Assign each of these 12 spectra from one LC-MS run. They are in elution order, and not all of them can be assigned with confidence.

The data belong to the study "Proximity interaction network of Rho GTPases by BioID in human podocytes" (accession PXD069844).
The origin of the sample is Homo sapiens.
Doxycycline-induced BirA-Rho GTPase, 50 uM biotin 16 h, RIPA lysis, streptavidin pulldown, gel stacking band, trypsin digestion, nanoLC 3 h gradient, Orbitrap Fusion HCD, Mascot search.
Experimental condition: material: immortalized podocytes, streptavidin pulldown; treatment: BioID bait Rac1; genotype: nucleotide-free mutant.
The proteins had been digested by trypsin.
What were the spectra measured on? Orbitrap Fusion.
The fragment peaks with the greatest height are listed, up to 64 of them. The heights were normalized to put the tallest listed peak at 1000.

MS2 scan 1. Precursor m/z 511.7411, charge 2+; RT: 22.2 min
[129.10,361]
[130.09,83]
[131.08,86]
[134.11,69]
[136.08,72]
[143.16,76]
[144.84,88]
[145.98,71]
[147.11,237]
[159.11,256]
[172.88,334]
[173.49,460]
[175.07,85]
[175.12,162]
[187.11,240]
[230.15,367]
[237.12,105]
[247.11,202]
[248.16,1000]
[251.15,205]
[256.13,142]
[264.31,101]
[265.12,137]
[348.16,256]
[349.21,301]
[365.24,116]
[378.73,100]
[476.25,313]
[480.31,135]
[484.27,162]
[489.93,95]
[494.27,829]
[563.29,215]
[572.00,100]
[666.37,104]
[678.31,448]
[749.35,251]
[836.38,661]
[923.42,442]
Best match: VSSAS(fo)STAER
Reliability: 85%
Lower-ranked matches: other [15%]
Precursor error: +0.0 ppm
What each peak is: {"159.11": "a2", "175.12": "y1", "187.11": "b2", "256.13": "b3-H2O", "476.25": "y4", "563.29": "y5", "678.31": "y6", "749.35": "y7", "836.38": "y8", "923.42": "y9"}

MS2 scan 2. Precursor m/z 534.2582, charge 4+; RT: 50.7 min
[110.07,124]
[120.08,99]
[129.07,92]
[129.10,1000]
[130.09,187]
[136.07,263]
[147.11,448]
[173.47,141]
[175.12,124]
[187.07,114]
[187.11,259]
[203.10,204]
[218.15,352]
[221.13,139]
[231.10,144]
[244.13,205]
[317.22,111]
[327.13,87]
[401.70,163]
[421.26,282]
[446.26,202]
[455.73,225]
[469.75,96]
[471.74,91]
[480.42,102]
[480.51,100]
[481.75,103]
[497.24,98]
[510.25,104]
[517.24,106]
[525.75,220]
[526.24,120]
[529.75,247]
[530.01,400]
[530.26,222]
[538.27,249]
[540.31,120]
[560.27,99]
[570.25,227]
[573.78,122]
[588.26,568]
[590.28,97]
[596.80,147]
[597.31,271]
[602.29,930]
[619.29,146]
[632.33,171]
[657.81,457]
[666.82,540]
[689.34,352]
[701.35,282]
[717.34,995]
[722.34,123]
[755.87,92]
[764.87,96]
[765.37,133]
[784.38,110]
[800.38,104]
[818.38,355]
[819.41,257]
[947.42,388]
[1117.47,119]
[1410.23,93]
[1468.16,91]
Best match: GK(cm)EGSALTEGAKEEGGEEVAK
Reliability: 75%
Lower-ranked matches: other [25%]
What each peak is: {"129.07": "GA internal", "129.10": "y1-H2O", "130.09": "y1-NH3", "147.11": "y1", "187.07": "EG internal", "203.10": "TE-CO internal", "218.15": "y2", "231.10": "TE internal", "244.13": "b2", "317.22": "y3", "401.70": "b8++", "446.26": "y4", "529.75": "precursor-H2O++++", "530.01": "precursor-NH3++++", "538.27": "y10++", "560.27": "a6", "570.25": "b6-H2O", "573.78": "y11++", "588.26": "b6", "602.29": "y12++", "632.33": "y6", "657.81": "y13-H2O++", "666.82": "y13++", "689.34": "y7", "701.35": "b7", "717.34": "y14++", "764.87": "y15-H2O++", "765.37": "y15-NH3++", "784.38": "b8-H2O", "800.38": "y8-H2O", "818.38": "y8", "947.42": "y9"}

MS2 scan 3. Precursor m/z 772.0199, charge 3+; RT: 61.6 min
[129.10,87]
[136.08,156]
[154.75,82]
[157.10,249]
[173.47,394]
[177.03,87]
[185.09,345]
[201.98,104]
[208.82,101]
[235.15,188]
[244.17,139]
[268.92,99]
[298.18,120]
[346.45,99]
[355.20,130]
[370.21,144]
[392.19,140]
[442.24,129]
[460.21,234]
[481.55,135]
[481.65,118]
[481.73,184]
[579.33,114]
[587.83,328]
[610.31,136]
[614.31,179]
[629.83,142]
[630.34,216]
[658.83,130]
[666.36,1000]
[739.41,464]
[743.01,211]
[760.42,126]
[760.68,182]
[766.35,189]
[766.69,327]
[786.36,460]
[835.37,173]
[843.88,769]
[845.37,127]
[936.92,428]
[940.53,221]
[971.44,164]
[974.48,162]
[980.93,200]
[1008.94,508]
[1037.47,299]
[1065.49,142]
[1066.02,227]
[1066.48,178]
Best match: SPLGSWN(deam)GSGSGGGGGGGGGRPEGSPK
Reliability: 90%
Precursor error: +0.4 ppm
What each peak is: {"129.10": "y1-H2O", "157.10": "a2", "185.09": "b2", "244.17": "y2", "298.18": "b3", "355.20": "b4", "370.21": "y4-H2O", "442.24": "b5", "743.01": "y26+++", "766.35": "precursor-NH3+++", "786.36": "y20++", "835.37": "y21-NH3++", "843.88": "y21++", "936.92": "y22++", "971.44": "y23-H2O++", "1008.94": "y24++", "1065.49": "y25++"}

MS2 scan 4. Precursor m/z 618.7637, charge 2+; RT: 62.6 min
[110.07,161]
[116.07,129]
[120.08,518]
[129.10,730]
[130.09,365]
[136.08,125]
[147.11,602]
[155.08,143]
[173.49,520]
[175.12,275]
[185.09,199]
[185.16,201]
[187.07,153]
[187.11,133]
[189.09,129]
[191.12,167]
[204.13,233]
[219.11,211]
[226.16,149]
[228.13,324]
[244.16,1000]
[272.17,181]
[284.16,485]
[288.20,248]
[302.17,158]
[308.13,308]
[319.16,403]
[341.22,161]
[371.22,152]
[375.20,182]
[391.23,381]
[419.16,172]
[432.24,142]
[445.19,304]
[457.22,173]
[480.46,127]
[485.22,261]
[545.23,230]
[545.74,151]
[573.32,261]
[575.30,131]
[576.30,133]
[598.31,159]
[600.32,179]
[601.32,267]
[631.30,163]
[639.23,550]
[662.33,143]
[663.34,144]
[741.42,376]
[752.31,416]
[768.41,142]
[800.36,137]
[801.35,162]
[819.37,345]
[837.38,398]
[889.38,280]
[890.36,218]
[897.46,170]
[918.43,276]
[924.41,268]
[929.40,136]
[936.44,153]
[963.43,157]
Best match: FAEHISDEC(cm)K
Reliability: 99%
Precursor error: -0.0 ppm
What each peak is: {"110.07": "Imm-H", "120.08": "Imm-F", "129.10": "y1-H2O", "130.09": "y1-NH3", "147.11": "y1", "191.12": "a2", "219.11": "b2", "308.13": "y2", "419.16": "y3-H2O", "445.19": "y7++", "457.22": "a4", "485.22": "b4", "545.23": "y9++", "639.23": "y5", "752.31": "y6", "800.36": "b7", "889.38": "y7", "929.40": "b8"}

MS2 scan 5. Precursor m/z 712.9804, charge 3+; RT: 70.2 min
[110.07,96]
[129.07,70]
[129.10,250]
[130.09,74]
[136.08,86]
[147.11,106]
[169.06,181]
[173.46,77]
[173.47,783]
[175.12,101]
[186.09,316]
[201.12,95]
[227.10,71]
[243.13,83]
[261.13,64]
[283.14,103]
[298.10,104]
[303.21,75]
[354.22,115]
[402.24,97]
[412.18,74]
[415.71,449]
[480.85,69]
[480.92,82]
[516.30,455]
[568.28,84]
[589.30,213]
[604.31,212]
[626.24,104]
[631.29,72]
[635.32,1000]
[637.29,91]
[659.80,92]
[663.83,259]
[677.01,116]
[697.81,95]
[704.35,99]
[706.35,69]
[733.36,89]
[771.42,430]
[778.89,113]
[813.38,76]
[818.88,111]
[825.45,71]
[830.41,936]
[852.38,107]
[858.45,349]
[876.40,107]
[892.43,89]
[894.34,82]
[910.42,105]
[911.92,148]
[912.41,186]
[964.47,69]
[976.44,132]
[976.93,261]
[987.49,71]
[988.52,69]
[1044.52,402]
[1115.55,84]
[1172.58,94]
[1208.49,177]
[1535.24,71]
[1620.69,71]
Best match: GQEADLEAGGEEVPEANGSAGK and a sodium ion in place of a proton (+21.982 Da), position not fixed by the fragments
Reliability: 40%
Lower-ranked matches: other [60%]
What each peak is: {"129.10": "y1-H2O", "130.09": "y1-NH3", "147.11": "y1", "169.06": "b2-NH3", "186.09": "b2", "298.10": "b3-NH3", "412.18": "PEAN internal", "415.71": "y9++", "604.31": "y7", "697.81": "y15++", "733.36": "y8", "813.38": "y9-NH3", "818.88": "y17++", "830.41": "y9", "876.40": "y18++", "911.92": "y19++", "912.41": "y19++ isotope", "976.44": "y20++", "1208.49": "b12"}

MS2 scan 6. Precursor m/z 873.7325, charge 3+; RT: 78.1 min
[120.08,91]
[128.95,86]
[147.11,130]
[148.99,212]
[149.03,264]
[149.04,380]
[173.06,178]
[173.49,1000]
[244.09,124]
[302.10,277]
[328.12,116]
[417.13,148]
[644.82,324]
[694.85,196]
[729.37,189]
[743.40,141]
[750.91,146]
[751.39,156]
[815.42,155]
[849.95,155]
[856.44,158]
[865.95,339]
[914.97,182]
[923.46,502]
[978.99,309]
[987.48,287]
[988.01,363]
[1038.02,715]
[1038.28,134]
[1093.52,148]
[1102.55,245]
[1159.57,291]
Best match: DGEDQTQDTELVETRPAGD(-h2o)GTFQK
Reliability: 15%
Lower-ranked matches: DGEDQTQDTELVET(-h2o)RPAGDGTFQK [10%]; DGEDQTQDTELVETRPAGDGT(-h2o)FQK [10%]; DGEDQTQDTELVE(-h2o)TRPAGDGTFQK [5%]; other [60%]
The site of the modification is ambiguous.
What each peak is under the best match: {"120.08": "Imm-F", "147.11": "y1", "173.06": "b2", "244.09": "DQ internal", "302.10": "b3", "417.13": "b4", "644.82": "y12++", "750.91": "y14++", "815.42": "y15++", "865.95": "y16++", "923.46": "y17++", "978.99": "y18-NH3++", "987.48": "y18++", "1038.02": "y19++", "1093.52": "y20-NH3++", "1159.57": "y11"}

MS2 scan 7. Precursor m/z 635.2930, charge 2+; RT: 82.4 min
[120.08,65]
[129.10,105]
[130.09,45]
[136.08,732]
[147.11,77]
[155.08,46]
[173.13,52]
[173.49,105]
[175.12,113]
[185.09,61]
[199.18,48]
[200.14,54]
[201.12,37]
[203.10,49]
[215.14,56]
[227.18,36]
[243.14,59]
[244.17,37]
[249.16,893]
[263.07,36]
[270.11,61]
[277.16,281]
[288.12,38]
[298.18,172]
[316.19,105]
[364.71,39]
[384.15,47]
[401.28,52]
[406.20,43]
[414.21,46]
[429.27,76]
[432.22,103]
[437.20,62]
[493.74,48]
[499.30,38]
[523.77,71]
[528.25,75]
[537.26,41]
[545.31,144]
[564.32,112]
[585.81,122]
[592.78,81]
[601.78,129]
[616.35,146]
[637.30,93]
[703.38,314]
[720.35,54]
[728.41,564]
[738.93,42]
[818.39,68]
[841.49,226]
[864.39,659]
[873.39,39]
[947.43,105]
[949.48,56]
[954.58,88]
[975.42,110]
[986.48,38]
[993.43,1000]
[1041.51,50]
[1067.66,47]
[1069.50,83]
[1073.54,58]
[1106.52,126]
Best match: YLEC(cm)SALT(fo)QR
Reliability: 90%
Precursor error: +0.6 ppm
What each peak is: {"136.08": "Imm-Y", "175.12": "y1", "215.14": "LE-CO internal", "243.14": "LE internal", "249.16": "a2", "277.16": "b2", "406.20": "b3", "414.21": "y3-H2O", "432.22": "y3", "545.31": "y4", "616.35": "y5", "703.38": "y6", "864.39": "y7", "975.42": "y8-H2O", "993.43": "y8", "1106.52": "y9"}

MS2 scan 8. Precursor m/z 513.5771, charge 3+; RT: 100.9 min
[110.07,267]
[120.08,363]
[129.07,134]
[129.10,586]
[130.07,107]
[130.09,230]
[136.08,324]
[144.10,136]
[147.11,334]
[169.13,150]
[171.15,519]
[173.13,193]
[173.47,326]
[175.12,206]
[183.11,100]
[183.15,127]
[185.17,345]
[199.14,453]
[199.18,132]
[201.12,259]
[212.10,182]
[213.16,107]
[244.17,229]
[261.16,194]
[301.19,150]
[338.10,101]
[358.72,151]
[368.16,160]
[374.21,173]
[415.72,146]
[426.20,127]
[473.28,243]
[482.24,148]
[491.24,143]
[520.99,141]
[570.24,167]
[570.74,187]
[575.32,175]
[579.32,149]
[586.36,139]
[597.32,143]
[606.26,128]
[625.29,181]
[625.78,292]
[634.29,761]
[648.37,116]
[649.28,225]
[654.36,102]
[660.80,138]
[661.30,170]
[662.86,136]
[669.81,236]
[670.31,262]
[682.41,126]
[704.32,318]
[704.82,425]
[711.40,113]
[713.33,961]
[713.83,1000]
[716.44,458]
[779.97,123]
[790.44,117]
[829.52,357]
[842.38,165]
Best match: ISAPNVDFNLEGPK and a calcium ion in place of two protons (+37.947 Da), position not fixed by the fragments
Reliability: 40%
Lower-ranked matches: other [60%]
What each peak is: {"120.08": "Imm-F", "129.10": "y1-H2O", "130.09": "y1-NH3", "147.11": "y1", "173.13": "a2", "183.11": "b2-H2O", "201.12": "b2", "244.17": "y2", "301.19": "y3", "625.29": "y11-H2O++", "634.29": "y11++", "660.80": "y12-H2O++", "661.30": "y12-H2O++ isotope", "669.81": "y12++", "670.31": "y12++ isotope", "704.32": "y13-H2O++", "704.82": "y13-NH3++", "713.33": "y13++", "713.83": "y13++ isotope"}

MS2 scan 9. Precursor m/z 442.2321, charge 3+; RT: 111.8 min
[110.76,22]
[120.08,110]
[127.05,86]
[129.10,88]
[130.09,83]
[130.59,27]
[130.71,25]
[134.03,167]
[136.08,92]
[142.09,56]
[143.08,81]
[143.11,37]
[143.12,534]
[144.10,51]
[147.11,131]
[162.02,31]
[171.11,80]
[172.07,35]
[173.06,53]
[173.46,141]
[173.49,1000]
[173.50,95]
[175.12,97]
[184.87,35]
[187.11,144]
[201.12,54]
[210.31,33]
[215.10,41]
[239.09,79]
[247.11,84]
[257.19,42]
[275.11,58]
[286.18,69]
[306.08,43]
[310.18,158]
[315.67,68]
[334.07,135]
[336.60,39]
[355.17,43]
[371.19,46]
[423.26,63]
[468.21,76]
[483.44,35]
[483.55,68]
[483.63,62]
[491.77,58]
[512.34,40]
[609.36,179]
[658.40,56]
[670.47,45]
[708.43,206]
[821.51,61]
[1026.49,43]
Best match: GLGDC(cm)LVK(cm)IYK
Reliability: 75%
Lower-ranked matches: other [25%]
What each peak is: {"129.10": "y1-H2O", "130.09": "y1-NH3", "136.08": "Imm-Y", "143.12": "a2", "147.11": "y1", "171.11": "b2", "310.18": "y2", "334.07": "GDC(cm) internal", "423.26": "y3", "491.77": "y7++", "512.34": "LVK(cm)I internal", "609.36": "y4", "708.43": "y5", "821.51": "y6"}

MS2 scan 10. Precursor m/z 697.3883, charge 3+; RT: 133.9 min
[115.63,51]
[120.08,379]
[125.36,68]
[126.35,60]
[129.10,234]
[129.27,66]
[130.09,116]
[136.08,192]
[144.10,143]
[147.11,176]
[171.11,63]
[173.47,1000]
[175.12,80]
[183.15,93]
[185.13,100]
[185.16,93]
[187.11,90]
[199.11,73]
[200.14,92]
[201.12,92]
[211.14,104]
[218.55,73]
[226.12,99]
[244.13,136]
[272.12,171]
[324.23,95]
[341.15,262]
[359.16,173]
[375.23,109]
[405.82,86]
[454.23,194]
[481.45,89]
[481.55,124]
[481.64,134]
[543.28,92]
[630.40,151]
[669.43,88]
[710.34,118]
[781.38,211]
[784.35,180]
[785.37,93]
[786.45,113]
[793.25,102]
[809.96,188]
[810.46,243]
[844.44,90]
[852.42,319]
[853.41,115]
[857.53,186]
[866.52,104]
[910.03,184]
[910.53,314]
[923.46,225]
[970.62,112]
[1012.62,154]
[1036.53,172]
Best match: (fo)-SGVSLAALKKALAAAGYDVEK
Reliability: 80%
Lower-ranked matches: S(fo)GVSLAALKKALAAAGYDVEK [5%]; other [15%]
The site of the modification is ambiguous.
What each peak is under the best match: {"129.10": "y1-H2O", "130.09": "y1-NH3", "136.08": "Imm-Y", "147.11": "y1", "244.13": "a3", "272.12": "b3", "341.15": "b4-H2O", "359.16": "b4", "375.23": "y3", "454.23": "b5-H2O", "543.28": "b6", "710.34": "y6", "781.38": "y7", "809.96": "y16++", "810.46": "y16++ isotope", "852.42": "y8", "866.52": "y17++", "910.03": "y18++", "910.53": "y18++ isotope", "923.46": "y9", "1036.53": "y10"}

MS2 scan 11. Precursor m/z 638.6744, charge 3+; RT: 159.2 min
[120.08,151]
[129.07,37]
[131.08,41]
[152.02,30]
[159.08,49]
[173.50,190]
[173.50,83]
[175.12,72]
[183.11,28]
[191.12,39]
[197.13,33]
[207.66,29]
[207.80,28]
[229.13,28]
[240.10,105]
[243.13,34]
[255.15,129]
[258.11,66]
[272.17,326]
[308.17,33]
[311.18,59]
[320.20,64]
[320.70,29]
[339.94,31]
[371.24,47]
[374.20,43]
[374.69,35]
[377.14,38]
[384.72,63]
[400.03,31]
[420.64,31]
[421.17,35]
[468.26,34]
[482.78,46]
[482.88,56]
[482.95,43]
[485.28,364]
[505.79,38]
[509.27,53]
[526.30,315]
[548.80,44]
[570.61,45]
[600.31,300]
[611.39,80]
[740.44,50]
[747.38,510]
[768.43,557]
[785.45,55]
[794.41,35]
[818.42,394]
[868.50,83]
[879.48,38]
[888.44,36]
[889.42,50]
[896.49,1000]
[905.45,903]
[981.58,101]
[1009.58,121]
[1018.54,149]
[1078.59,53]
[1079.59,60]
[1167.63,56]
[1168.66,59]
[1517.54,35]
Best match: (fo)-VRELLEQISAFDNVPR
Reliability: 80%
Lower-ranked matches: other [20%]
What each peak is: {"120.08": "Imm-F", "131.08": "SA-CO internal", "159.08": "SA internal", "175.12": "y1", "197.13": "VP internal", "240.10": "EQ-H2O internal", "243.13": "EL internal", "255.15": "y2-NH3", "258.11": "EQ internal", "272.17": "y2", "311.18": "NVP internal", "320.20": "b5++", "371.24": "y3", "374.20": "y6++", "384.72": "b6++", "421.17": "SAFD internal", "468.26": "y4-NH3", "485.28": "y4", "509.27": "b4-NH3", "526.30": "b4", "548.80": "b9++", "600.31": "y5", "740.44": "a6", "747.38": "y6", "768.43": "b6", "818.42": "y7", "868.50": "a7", "896.49": "b7", "905.45": "y8", "981.58": "a8", "1009.58": "b8", "1018.54": "y9", "1078.59": "b9-H2O", "1079.59": "b9-H2O isotope", "1167.63": "b10"}

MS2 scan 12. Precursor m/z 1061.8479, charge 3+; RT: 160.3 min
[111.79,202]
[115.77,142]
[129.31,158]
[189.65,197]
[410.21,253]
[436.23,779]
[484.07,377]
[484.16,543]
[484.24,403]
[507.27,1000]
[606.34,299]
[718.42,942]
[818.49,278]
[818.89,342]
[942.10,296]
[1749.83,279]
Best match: K(cm)ITAFVPNDGC(cm)LNFIEENDEVLVAGFGR
Reliability: 35%
Lower-ranked matches: other [65%]
What each peak is: {"436.23": "y4", "507.27": "y5", "606.34": "y6", "718.42": "b6", "818.49": "y8", "818.89": "b14++"}